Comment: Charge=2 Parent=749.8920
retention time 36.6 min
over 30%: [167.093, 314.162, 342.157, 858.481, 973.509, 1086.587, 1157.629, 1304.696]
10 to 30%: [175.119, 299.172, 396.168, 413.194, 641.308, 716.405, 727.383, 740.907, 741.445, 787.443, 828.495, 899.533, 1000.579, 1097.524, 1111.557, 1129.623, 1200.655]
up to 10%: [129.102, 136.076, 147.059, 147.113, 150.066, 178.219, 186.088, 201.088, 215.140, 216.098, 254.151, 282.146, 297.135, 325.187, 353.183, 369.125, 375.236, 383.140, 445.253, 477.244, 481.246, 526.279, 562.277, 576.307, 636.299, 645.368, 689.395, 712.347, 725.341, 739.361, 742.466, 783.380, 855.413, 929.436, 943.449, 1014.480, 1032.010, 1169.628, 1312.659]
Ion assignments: 175.119 y(1), 445.253 y(4), 645.368 y(6), 716.405 y(7), 787.443 y(8), 858.481 y(9), 973.509 y(10), 1086.587 y(11), 1157.629 y(12), 1304.696 y(13), 342.157 b(2), 413.194 b(3), 526.279 b(4), 641.308 b(5), 712.347 b(6), 783.380 b(7), 167.093 a(1), 314.162 a(2)
Likeliest peptide: H(cam)FALDAAATVAAQR
ID confidence: more likely than not
Next best: (cam)-HFALDAAATVAAQR (less likely)
The peaks do not settle the modification site.
Observed mass: 1497.769 Da

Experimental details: The specimen is from Homo sapiens. Digest: trypsin. For these measurements the instrument was Orbitrap Fusion Lumos and fragmentation was done by HCD.